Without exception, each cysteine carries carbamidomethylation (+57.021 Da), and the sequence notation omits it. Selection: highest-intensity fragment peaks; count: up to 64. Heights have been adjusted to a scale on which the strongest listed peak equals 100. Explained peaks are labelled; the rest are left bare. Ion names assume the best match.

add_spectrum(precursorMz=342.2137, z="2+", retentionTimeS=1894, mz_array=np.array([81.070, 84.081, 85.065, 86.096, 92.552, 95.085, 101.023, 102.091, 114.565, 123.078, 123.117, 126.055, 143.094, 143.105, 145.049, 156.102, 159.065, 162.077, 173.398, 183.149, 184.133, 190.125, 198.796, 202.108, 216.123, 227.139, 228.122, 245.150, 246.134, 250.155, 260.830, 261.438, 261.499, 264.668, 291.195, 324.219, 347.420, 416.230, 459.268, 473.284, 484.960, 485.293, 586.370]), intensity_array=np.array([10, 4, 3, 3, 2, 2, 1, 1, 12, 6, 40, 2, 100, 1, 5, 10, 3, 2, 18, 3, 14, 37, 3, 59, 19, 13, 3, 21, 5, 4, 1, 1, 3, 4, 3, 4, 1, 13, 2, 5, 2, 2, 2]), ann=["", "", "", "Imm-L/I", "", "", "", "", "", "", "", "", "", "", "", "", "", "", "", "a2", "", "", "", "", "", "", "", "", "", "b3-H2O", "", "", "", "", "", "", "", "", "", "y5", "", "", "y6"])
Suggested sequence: PIGAIGR
Chance of being right: 45%
Could also be: none

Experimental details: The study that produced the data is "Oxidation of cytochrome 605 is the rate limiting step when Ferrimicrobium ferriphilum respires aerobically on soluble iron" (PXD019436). Taxonomy: Ferrimicrobium acidiphilum DSM 19497. The peptides result from digestion with trypsin. Mass spectrometer Orbitrap Fusion, fragmentation HCD.